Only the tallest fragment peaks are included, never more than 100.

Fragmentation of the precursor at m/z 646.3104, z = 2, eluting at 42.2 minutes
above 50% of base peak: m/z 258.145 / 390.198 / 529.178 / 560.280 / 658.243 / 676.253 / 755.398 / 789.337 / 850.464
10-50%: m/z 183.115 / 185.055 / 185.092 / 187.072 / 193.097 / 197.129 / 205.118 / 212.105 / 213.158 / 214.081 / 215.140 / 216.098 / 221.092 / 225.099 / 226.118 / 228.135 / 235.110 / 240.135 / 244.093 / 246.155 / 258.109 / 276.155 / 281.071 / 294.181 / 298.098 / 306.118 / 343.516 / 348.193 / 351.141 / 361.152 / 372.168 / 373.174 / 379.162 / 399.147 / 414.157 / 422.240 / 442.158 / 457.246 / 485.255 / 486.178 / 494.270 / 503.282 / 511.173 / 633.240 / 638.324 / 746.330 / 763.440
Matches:
  [+43.0058]-TC[+57.0215]HSFIINEK	90%
Mods: carbamylation on the N-terminus and carbamidomethylation on C2
Formula: C55H86N16O18S
Mass error: +2.8 ppm
Share of listed intensity explained: 60%
Bonds covered: 7 of 9
Neutral mass: 1290.606 Da
Stretches of unproven order: T1-C2, E9-K10
What each peak is: 276.155 y2 +EK | 390.198 y3 +N | 503.282 y4 +I | 763.440 y6 +FI | 850.464 y7 +S | 494.270 y8^2 +H | 442.158 b3 +[+43.0058]-TC[+57.0215]H | 529.178 b4 +S | 676.253 b5 +F | 789.337 b6 +I | 258.145 y2-18 | 373.174 y3-17 | 485.255 y8-18^2 | 511.173 b4-18 | 658.243 b5-18 | 414.157 a3 | 216.098 NE-28 internal | 225.099 HS internal | 228.135 IN internal | 235.110 SF internal | 244.093 NE internal | 298.098 C[+57.0215]H internal | 348.193 SFI internal | 372.168 HSF internal

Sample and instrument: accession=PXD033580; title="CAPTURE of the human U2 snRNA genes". Source species: Homo sapiens. The sample: strain: HEK293 stably expressing dCas9BAP and BirA; material: crosslinked chromatin; treatment: no guide (dCas9 alone); extract: streptavidin pull-down of biotinylated dCas9 (CAPTURE). Proteolysis was carried out with trypsin. The measurements used Q Exactive as the mass spectrometer and HCD for fragmentation.